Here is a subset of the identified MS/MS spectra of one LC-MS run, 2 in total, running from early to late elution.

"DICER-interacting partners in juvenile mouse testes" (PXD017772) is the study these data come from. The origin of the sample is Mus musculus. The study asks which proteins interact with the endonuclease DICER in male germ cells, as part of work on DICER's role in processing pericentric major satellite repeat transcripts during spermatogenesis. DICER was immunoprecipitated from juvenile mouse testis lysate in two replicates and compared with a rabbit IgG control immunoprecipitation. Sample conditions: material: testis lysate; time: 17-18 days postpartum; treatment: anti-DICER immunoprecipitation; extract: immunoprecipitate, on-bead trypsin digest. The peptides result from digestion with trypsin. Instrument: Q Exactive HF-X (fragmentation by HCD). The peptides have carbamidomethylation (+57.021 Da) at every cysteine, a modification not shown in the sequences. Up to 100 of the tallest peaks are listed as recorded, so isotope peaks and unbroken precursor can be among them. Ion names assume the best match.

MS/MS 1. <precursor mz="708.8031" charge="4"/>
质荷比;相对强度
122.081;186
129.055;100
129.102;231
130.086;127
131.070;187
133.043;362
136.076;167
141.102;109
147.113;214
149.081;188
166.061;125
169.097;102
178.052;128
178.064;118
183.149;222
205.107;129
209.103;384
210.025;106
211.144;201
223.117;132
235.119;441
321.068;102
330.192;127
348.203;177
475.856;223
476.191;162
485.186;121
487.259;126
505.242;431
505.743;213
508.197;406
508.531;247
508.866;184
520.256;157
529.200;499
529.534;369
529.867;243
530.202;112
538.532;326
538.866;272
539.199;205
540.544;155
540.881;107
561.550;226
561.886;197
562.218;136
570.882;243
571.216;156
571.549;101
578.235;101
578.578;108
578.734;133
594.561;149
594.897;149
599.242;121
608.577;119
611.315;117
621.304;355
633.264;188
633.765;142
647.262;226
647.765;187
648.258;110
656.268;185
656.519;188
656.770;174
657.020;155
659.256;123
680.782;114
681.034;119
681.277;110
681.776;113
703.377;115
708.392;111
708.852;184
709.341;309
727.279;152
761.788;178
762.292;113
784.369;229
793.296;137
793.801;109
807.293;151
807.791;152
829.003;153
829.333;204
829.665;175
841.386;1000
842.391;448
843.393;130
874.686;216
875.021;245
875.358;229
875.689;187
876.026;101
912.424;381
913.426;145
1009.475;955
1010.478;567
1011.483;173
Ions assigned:
y1 +K: 147.113
y4 +CNV: 520.256
y5 +T: 621.304
y6 +Y: 784.369
y7 +G: 841.386
y8 +A: 912.424
y9 +P: 1009.475
y9(2+): 505.242
y20(3+): 829.003
y21(3+) +H: 874.686
b2 +LP: 211.144
b3 +H: 348.203
b14(3+): 608.577
y1-H2O: 129.102
y1-NH3: 130.086
y11-H2O(2+): 656.268
b3-H2O: 330.192
a2: 183.149
immonium C(cam): 133.043
immonium Y: 136.076
y9(2+) M+1: 505.743
y11-H2O(2+) M+1: 656.770
y20(3+) M+1: 829.333
y20(3+) M+2: 829.665
y7 M+1: 842.391
y7 M+2: 843.393
y21(3+) M+1: 875.021
y21(3+) M+2: 875.358
y21(3+) M+3: 875.689
y8 M+1: 913.426
y9 M+1: 1010.478
y9 M+2: 1011.483
Assignment: LPHAVCCEDRQHCCPAGYTCNVK [99%]
Explained intensity: 43% | Protein's organism: Mus musculus

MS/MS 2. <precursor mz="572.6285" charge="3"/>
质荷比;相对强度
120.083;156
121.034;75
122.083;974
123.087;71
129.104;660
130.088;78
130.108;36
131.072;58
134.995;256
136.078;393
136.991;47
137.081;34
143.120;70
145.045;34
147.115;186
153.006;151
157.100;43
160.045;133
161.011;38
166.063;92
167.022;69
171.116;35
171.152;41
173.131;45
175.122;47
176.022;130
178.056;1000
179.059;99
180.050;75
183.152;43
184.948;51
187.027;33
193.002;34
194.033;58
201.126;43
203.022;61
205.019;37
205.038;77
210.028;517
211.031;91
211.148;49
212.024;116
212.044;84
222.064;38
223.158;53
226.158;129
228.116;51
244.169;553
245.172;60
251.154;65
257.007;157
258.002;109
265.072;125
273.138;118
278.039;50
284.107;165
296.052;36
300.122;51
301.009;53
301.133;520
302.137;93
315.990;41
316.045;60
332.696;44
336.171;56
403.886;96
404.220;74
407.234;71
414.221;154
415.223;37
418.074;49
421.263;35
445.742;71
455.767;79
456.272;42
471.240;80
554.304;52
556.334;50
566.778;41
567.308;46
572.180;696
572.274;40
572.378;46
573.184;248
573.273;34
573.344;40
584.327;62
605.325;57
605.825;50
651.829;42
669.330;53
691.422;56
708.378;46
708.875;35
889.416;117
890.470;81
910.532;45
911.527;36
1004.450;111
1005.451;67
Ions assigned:
y1 +K: 147.115
y2 +P: 244.169
y3 +Y: 407.234
y4 +F: 554.304
y5 +D: 669.330
y7 +GY: 889.416
y8 +N[Deamidated]: 1004.450
y9(2+) +K: 566.778
y11(2+) +GI: 651.829
y12(2+) +I: 708.378
b2 +YH: 301.133
b3 +I: 414.221
b4 +G: 471.240
b5 +I: 584.327
y1-H2O: 129.104
y1-NH3: 130.088
y2-H2O: 226.158
a2: 273.138
a5: 556.334
int HIGI: 421.263
immonium F: 120.083
immonium Y: 136.078
y1-H2O M+1: 130.108
immonium Y M+1: 137.081
y2 M+1: 245.172
b2 M+1: 302.137
b3 M+1: 415.223
y12(2+) M+1: 708.875
y8 M+1: 1005.451
Assignment: YHIGIKN[Deamidated]GYDFYPK [90%]
Explained intensity: 34%